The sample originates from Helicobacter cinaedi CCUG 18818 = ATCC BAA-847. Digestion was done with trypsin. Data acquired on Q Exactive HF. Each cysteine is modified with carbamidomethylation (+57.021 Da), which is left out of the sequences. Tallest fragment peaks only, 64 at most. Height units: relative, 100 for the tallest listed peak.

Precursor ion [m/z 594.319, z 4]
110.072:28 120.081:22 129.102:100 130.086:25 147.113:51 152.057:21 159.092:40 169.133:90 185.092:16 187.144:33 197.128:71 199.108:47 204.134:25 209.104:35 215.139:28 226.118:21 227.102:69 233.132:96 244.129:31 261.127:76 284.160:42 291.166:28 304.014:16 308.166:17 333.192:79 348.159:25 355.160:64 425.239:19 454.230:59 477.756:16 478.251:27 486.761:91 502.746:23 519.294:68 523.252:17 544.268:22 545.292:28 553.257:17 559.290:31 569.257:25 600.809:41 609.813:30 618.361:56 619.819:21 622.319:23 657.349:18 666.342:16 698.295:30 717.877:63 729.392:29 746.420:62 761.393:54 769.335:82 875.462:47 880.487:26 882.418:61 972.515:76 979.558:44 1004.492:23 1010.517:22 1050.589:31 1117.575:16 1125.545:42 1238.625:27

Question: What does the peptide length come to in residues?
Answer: Residue count: 21.

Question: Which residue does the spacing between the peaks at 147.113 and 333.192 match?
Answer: The distance between the peaks is 186.079, which fits the residue mass of tryptophan (W), 186.079.

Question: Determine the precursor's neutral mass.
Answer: 2373.247 Da, found by subtracting 1.00728 from the m/z and multiplying the difference by 4.

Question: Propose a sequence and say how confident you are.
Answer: KDDTSKTEVITLAPEQVSVWK (confidence 99%)

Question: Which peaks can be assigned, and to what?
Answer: 129.102 y1-18 | 130.086 y1-17 | 147.113 y1 | 159.092 Imm-W | 226.118 b2-18 | 227.102 b2-17 | 244.129 b2 | 333.192 y2 | 355.160 internal PEQ | 477.756 y8-18^2 | 478.251 y8-17^2 | 486.761 y8^2 | 502.746 b9^2 | 519.294 y4 | 559.290 b10^2 | 600.809 b11-18^2 | 609.813 b11^2 | 618.361 y5 | 657.349 b12-18^2 | 729.392 y6-17 | 746.420 y6 | 875.462 y7 | 972.515 y8 | 1004.492 b9 | 1117.575 b10
Probable second peptide in the scan: M[Oxidation]LSPVIDKLAEDYSGK (3+, m/z 594.64): 204.134 y2 | 261.127 b2 | 291.166 y3 | 348.159 b3 | 454.230 y4 | 569.257 y5 | 698.295 y6 | 769.335 y7 | 882.418 y8 | 1010.517 y9 | 1125.545 y10 | 1238.625 y11